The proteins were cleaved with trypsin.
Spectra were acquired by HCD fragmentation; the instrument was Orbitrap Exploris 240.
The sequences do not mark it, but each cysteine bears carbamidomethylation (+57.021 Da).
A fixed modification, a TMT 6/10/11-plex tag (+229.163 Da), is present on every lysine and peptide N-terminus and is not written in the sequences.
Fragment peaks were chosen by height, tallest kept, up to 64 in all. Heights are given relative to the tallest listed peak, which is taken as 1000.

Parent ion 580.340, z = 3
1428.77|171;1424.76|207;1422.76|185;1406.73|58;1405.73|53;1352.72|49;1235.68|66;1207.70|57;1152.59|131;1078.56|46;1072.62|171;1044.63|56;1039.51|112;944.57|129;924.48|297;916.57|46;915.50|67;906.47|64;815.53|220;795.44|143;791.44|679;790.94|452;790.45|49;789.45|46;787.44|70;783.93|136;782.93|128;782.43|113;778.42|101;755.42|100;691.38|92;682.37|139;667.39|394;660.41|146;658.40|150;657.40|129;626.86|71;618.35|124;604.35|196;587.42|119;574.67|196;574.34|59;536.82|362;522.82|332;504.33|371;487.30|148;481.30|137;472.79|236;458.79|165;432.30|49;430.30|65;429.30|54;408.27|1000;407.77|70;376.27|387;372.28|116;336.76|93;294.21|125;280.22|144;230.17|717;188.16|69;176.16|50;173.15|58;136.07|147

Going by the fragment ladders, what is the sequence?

Precursor record: m/z 580.340 | charge 3+ | neutral mass 1737.998 Da.

The y series goes from the C-terminus, and its starting value is water plus a proton (19.018):
y1 376.27: +357.25 = K(+229.16)
y2 504.33: +128.06 = Q
y3 667.39: +163.06 = Y
y4 795.44: +128.05 = Q
y5 924.48: +129.04 = E
y6 1039.51: +115.03 = D
y7 1152.59: +113.08 = L/I
Interval from the last y ion to the full peptide (MH+): 586.42 = K(+229.16) with the terminal +229.16

From a start of one proton (1.007), the b ions read from the N-terminal end:
b1 587.42: +586.41 = K(+229.16) with the terminal +229.16
b3 815.53: +228.11 = possibly D + L/I, or E + V, or M + P (order not shown)
b4 944.57: +129.04 = E
b5 1072.62: +128.05 = Q
b6 1235.68: +163.06 = Y
Gap between the last b ion and the whole peptide (MH+, less water): 485.31 = possibly K(+229.16) + Q (order not shown)

Answer: the peptide is KLDEQYQK, with calculated mass 1738.023 Da. The masses do not tell L from I, so that choice is not read from the ladders.

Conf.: firm
Interpreted peaks: 136.07 Imm-Y; 230.17 tag ion; 294.21 b1++; 376.27 y1+; 408.27 b3++; 472.79 b4++; 487.30 y2-NH3+; 504.33 y2+; 536.82 b5++; 574.34 p-H2O+++; 574.67 p-NH3+++; 587.42 b1+; 618.35 b6++; 667.39 y3+; 682.37 b7++; 778.42 y4-NH3+; 795.44 y4+; 815.53 b3+; 906.47 y5-H2O+; 916.57 a4+; 924.48 y5+; 944.57 b4+; 1039.51 y6+; 1044.63 a5+; 1072.62 b5+; 1152.59 y7+; 1235.68 b6+